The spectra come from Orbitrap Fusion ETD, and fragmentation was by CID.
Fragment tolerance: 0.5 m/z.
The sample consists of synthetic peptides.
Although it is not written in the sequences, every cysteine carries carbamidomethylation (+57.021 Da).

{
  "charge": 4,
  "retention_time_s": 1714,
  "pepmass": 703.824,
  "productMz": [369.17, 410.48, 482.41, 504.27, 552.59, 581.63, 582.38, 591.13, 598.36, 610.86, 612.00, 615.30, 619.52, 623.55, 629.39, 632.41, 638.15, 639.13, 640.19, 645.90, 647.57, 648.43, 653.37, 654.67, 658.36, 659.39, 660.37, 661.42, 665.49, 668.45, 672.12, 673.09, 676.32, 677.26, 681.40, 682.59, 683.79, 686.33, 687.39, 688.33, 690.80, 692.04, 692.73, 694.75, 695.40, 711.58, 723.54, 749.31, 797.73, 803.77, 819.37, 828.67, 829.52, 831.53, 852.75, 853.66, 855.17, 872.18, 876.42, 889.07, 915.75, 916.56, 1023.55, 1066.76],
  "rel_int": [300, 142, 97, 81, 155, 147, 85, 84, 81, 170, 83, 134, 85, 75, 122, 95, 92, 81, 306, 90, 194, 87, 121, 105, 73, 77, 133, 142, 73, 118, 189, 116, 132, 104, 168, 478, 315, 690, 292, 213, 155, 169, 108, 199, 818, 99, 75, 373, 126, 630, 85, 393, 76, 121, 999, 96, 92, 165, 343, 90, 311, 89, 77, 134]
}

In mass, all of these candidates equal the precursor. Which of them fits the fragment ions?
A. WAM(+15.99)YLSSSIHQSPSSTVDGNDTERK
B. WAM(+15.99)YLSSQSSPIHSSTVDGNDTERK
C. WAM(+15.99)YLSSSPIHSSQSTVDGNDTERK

Option B. b and y ion matches: 17 for A, 23 for B and 16 for C.

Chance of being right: 98%
What each peak is:
819.37 → y7
723.54 → y13^2
828.67 → y15^2
872.18 → y16^2
915.75 → y17^2
682.59 → y19^3
1066.76 → y20^2
749.31 → y21^3
803.77 → y22^3
852.75 → y23^3
876.42 → y24^3
681.40 → b5
855.17 → b7